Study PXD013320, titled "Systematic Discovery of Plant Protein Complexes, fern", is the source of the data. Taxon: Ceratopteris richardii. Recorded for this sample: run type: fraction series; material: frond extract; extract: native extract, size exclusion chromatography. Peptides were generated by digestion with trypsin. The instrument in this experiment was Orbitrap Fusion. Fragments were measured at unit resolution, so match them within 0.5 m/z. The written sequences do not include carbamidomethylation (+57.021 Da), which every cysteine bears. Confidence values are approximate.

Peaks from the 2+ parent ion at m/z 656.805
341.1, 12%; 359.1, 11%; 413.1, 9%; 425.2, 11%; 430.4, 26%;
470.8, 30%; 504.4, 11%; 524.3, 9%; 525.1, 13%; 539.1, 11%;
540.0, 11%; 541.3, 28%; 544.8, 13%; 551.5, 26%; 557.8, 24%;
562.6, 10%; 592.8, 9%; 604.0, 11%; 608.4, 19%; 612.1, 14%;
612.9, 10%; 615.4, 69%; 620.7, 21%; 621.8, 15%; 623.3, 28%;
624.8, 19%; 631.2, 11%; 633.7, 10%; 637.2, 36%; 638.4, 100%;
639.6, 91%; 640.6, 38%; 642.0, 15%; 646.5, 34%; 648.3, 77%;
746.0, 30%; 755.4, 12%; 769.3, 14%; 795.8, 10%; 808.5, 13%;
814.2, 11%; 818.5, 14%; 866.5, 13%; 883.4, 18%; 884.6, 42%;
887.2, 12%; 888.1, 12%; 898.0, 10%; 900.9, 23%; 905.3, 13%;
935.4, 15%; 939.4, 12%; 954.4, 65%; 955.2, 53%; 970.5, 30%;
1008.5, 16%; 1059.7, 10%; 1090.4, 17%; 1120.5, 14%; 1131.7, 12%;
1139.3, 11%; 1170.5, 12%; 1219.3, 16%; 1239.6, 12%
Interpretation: M(+15.99)NFNDMNAVLK
Reliability: 75%
Not ruled out: MNFNDM(+15.99)NAVLK - 10%; other - 15%
Protein match: PIR2-like helical domain-containing protein (KP509_16G079400, A0A8T2T4G3); Species: Ceratopteris richardii
Fragment assignments (best match): {"y3": 359.1, "y4": 430.4, "b5": 638.4, "p-H2O²⁺": 648.3, "b6": 769.3, "b7": 883.4, "b8": 954.4}